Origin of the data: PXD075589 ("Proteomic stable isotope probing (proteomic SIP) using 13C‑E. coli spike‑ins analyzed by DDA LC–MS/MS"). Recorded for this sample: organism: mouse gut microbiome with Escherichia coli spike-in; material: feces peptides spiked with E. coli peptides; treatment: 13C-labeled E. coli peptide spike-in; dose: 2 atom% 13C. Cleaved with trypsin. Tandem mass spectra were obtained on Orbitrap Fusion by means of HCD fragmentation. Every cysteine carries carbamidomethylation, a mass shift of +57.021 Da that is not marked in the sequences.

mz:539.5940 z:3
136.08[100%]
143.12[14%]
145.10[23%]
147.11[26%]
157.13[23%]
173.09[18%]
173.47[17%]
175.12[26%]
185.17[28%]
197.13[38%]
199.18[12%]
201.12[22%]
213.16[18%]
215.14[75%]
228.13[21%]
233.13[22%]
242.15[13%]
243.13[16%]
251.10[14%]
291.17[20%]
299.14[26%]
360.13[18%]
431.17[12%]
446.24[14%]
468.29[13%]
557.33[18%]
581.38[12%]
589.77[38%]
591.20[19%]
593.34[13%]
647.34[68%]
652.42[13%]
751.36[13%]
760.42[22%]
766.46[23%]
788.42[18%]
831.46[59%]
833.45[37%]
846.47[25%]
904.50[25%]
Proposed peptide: CAQACPYNAIAHLK
Confidence: firm
Elemental formula: C69H109N21O20S2
Precursor mass error: +0.2 ppm
Cleavages seen: 8 of 13
Neutral mass: 1615.760 Da
Order not fixed by the main ion series: C1-Q3, P6-Y7, A11-L13
Peak assignments:
136.08[100%] <immonium Y>
143.12[14%] <?>
145.10[23%] <?>
147.11[26%] <y1>
157.13[23%] <?>
173.09[18%] <?>
173.47[17%] <?>
175.12[26%] <?>
185.17[28%] <?>
197.13[38%] <?>
199.18[12%] <?>
201.12[22%] <?>
213.16[18%] <?>
215.14[75%] <?>
228.13[21%] <?>
233.13[22%] <?>
242.15[13%] <?>
243.13[16%] <?>
251.10[14%] <?>
291.17[20%] <?>
299.14[26%] <?>
360.13[18%] <b3>
431.17[12%] <b4>
446.24[14%] <?>
468.29[13%] <y4>
557.33[18%] <?>
581.38[12%] <y5>
589.77[38%] <?>
591.20[19%] <b5>
593.34[13%] <?>
647.34[68%] <?>
652.42[13%] <y6>
751.36[13%] <?>
760.42[22%] <?>
766.46[23%] <y7>
788.42[18%] <?>
831.46[59%] <?>
833.45[37%] <?>
846.47[25%] <?>
904.50[25%] <?>